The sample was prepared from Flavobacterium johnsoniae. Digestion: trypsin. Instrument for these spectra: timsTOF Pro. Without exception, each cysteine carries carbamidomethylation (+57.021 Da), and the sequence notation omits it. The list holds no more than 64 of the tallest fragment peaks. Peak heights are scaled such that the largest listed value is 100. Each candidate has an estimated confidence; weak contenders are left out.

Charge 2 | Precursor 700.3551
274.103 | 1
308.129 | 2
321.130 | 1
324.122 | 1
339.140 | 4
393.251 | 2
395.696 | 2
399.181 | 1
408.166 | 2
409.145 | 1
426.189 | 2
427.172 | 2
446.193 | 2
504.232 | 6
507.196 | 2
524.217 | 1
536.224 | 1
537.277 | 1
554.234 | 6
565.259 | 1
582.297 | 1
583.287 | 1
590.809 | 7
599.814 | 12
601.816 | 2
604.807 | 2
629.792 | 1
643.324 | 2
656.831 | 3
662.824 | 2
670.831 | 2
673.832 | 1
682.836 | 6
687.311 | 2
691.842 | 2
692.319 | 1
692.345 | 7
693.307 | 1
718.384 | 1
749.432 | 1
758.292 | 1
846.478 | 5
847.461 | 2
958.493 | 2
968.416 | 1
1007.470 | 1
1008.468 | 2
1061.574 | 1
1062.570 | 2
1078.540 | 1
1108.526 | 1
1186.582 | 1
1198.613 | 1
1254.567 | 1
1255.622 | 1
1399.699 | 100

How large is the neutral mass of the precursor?
Multiplying (m/z − 1.00728) by 2 gives a neutral mass of 1398.696 Da.

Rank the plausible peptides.
SNHSQPIQDVFK 99%

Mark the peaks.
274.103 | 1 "unknown"
308.129 | 2 "unknown"
321.130 | 1 "b3-H2O"
324.122 | 1 "unknown"
339.140 | 4 "b3"
393.251 | 2 "y3"
395.696 | 2 "unknown"
399.181 | 1 "unknown"
408.166 | 2 "b4-H2O"
409.145 | 1 "b4-NH3"
426.189 | 2 "unknown"
427.172 | 2 "unknown"
446.193 | 2 "unknown"
504.232 | 6 "b9++"
507.196 | 2 "unknown"
524.217 | 1 "unknown"
536.224 | 1 "b5-H2O"
537.277 | 1 "unknown"
554.234 | 6 "b5"
565.259 | 1 "unknown"
582.297 | 1 "unknown"
583.287 | 1 "unknown"
590.809 | 7 "y10-H2O++"
599.814 | 12 "y10++"
601.816 | 2 "unknown"
604.807 | 2 "unknown"
629.792 | 1 "unknown"
643.324 | 2 "unknown"
656.831 | 3 "y11++"
662.824 | 2 "unknown"
670.831 | 2 "unknown"
673.832 | 1 "unknown"
682.836 | 6 "unknown"
687.311 | 2 "unknown"
691.842 | 2 "precursor-NH3++"
692.319 | 1 "unknown"
692.345 | 7 "unknown"
693.307 | 1 "unknown"
718.384 | 1 "unknown"
749.432 | 1 "y6"
758.292 | 1 "unknown"
846.478 | 5 "y7"
847.461 | 2 "unknown"
958.493 | 2 "unknown"
968.416 | 1 "unknown"
1007.470 | 1 "b9"
1008.468 | 2 "unknown"
1061.574 | 1 "y9"
1062.570 | 2 "unknown"
1078.540 | 1 "unknown"
1108.526 | 1 "unknown"
1186.582 | 1 "unknown"
1198.613 | 1 "y10"
1254.567 | 1 "unknown"
1255.622 | 1 "unknown"
1399.699 | 100 "precursor"

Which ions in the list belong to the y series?
y3, y6, y7, y9, y10 and y11.

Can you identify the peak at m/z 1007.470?
mz=1007.470; ion=b9; description=the first 9 residues (SNHSQPIQD), charge 1+